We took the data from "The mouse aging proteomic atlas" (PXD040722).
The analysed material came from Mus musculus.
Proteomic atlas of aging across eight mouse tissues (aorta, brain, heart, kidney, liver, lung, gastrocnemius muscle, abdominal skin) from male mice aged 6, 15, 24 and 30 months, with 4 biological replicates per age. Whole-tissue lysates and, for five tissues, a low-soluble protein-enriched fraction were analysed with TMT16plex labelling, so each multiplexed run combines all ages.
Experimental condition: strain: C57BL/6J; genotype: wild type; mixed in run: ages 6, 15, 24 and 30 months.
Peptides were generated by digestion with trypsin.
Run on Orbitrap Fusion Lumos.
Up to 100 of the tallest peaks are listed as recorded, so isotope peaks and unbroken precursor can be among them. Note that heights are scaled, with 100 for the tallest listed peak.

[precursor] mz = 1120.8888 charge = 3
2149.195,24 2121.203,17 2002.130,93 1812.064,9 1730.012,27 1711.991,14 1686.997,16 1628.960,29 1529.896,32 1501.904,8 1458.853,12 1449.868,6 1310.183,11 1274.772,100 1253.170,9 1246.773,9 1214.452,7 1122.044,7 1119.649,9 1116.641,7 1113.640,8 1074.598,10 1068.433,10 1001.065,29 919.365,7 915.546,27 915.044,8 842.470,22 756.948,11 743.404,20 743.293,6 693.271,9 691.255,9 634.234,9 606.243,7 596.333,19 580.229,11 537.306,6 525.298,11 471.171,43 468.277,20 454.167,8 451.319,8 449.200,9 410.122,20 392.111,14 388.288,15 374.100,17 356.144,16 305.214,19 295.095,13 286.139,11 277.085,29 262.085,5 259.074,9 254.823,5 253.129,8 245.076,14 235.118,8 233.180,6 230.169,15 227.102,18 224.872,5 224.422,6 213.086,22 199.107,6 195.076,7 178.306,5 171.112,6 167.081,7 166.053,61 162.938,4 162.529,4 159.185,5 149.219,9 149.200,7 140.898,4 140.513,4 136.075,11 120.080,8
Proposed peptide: (tmtpro)-YGAFVK(tmtpro)PSAVTVGDFPEEDYGLDEM(ox), probability 99%
Error: +1.2 ppm
Matched intensity: 60%
Backbone bonds with an ion: 18 of 24
Protein match: Tubulin-folding cofactor B (Tbcb, Q9D1E6)
Location: 220-244
Protein's organism: Mus musculus
Measured neutral mass: 3359.645 Da
Order taken from the database: P7-S8, G13-D14, P16-D19, G21-L22
Interpreted peaks:
  120.08 imm. F
  136.08 imm. Y
  166.05 y1
  171.11 internal-AV
  199.11 internal-PE-CO
  227.10 internal-PE
  245.08 internal-ED
  277.09 y2-H2O
  286.14 internal-GLD
  295.10 y2
  305.21 tag ion
  356.14 internal-PEE
  392.11 y3-H2O
  410.12 y3
  449.20 internal-DYGL
  468.28 b1
  471.17 internal-PEED
  525.30 b2
  580.23 y5
  596.33 b3
  634.23 internal-PEEDY
  691.26 internal-PEEDYG
  743.29 y6
  743.40 b4
  842.47 b5
  915.04 b12(2+)
  1001.07 b14(2+)
  1074.60 b15(2+)
  1246.77 a6
  1274.77 b6
  1458.85 b8
  1501.90 a9
  1529.90 b9
  1628.96 b10
  1711.99 b11-H2O
  1730.01 b11
  1812.06 b12-NH3